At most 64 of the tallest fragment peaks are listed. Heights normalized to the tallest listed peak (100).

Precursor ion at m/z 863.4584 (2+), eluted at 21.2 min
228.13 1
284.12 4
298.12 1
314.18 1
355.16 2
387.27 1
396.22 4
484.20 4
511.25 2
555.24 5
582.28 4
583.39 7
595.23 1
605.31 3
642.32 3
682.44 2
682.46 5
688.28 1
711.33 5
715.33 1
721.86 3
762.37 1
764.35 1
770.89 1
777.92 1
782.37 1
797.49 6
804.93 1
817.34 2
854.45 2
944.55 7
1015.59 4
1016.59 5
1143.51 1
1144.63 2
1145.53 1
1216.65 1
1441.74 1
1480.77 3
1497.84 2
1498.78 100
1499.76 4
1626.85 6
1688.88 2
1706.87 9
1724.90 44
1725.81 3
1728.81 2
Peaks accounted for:
mz,ion
387.27,y3
583.39,y5
682.46,y6
797.49,y7
944.55,y8
1015.59,y9
1144.63,y10
1498.78,y14
1626.85,y15
228.13,b2
396.22,b4
511.25,b5
582.28,b6
711.33,b7
782.37,b8
1143.51,b11
1480.77,y14-H2O
804.93,y15-H2O^2
764.35,b8-H2O
854.45,p-H2O^2
284.12,int. PAD
355.16,int. PADA
555.24,int. PADAEA
1016.59,y9 13C
Call: VQPADAEAFDVPVIVR (confidence 99%)
Error: -4.3 ppm
Share of listed intensity explained: 65%
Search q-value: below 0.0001
Protein: Aconitate hydratase (Amuc_0904, B2UQK1)
Taxon: Akkermansia muciniphila

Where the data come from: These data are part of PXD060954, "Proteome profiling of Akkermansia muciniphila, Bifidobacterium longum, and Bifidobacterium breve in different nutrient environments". organism=Akkermansia muciniphila ATCC BAA-835. Experimental condition: strain: ATCC BAA-835; treatment: monoculture; medium: BHI base medium; material: cell pellet; time: 24 h. Protein cleavage by trypsin. MS/MS acquired on timsTOF Pro.